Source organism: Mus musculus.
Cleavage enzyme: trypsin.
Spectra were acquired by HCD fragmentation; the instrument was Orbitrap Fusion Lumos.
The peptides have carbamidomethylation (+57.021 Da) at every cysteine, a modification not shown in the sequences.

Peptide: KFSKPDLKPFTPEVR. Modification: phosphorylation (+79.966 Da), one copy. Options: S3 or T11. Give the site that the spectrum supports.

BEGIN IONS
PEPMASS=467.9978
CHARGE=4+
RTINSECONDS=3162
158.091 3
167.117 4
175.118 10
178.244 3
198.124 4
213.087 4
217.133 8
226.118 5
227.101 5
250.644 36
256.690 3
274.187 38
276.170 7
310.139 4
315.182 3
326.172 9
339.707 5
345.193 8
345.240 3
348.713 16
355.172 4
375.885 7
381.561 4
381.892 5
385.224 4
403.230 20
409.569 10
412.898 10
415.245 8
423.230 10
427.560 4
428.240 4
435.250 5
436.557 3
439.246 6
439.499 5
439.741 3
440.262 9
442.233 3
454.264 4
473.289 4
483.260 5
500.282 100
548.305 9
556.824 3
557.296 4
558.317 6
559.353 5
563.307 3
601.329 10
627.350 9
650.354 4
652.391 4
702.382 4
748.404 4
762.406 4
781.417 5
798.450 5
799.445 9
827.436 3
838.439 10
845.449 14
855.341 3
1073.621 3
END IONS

Agreement with y7++ at 423.230, y5+ at 601.329 and y7+ at 845.449 is found for S3 but not for T11. The modification sits at S3, so the peptide is KFS[Phospho]KPDLKPFTPEVR.

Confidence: 0.99
Fragment annotation:
mz,ion
158.091,y1-NH3+
175.118,y1+
213.087,int. PD
227.101,int. PE
250.644,y4++
274.187,y2+
276.170,b2+
326.172,int. PDL
345.193,b3-H3PO4+
403.230,y3+
423.230,y7++
454.264,int. KPDL
473.289,b4-H3PO4+
483.260,y4-NH3+
500.282,y4+
601.329,y5+
748.404,y6+
798.450,b7-H3PO4+
827.436,y7-H2O+
845.449,y7+